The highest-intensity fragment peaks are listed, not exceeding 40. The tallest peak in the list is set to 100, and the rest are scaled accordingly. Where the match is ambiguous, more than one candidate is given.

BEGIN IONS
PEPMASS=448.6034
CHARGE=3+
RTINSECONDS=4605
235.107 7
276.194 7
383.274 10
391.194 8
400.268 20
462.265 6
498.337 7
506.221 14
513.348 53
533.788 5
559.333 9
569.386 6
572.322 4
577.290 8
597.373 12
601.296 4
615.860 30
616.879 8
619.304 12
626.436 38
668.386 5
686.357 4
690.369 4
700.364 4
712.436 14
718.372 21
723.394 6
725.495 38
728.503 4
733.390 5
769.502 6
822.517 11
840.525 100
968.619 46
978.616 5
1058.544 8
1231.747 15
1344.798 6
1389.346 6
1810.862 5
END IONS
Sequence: LDFKDVLLRPK
Chance of being right: 0.99
Modified residues: none | Calculated mass: 1342.7973 Da | Error: -6.6 ppm | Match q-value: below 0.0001 | Order not fixed by the main ion series: D2-F3, R9-K11
Peak labels: {"840.525": "y7", "513.348": "y4", "968.619": "y8", "626.436": "y5", "725.495": "y6", "615.860": "y10^2", "718.372": "b6", "400.268": "y3", "506.221": "int DFKD", "619.304": "b5", "822.517": "y7-18", "383.274": "int LLR", "391.194": "int DFK", "601.296": "b5-18", "700.364": "b6-18"}

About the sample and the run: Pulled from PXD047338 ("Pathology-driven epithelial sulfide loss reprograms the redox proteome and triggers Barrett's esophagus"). Organism: Homo sapiens. Sample conditions: material: esophageal biopsy. Proteins were proteolysed with trypsin. The instrument used was timsTOF Pro 2.